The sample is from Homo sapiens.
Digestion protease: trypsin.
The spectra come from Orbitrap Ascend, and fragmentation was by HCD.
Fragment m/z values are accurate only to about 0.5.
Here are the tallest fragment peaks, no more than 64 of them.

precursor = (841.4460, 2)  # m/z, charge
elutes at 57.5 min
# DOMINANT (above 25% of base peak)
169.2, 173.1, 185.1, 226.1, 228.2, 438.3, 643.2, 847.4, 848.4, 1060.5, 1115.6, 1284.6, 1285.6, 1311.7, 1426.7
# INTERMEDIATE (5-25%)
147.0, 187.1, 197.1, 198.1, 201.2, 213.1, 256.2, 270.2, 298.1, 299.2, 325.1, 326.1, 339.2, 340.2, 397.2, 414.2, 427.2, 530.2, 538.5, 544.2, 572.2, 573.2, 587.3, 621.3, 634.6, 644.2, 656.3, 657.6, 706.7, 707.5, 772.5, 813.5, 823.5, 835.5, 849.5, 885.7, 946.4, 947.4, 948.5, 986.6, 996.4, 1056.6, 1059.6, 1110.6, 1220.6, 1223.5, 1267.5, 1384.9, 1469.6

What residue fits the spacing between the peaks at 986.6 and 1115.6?
Subtraction gives 129.0, which matches the residue mass of glutamate (E) (129.0).

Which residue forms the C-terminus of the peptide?
Arginine (R).

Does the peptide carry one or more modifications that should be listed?
Yes, it has a heavy SILAC label on R15.

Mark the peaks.
185.1: y(1) or a(2), 213.1: b(2), 270.2: b(3), 530.2: y(4), 643.2: y(5), 644.2: y(5) isotope, 656.3: y(11)++, 772.5: y(6), 885.7: y(7), 986.6: y(8), 1115.6: y(9), 1311.7: y(11), 1469.6: y(13)

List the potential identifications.
VLGTPVETIELTEDR[Label:13C(6)15N(4)]
Posterior probability: 0.99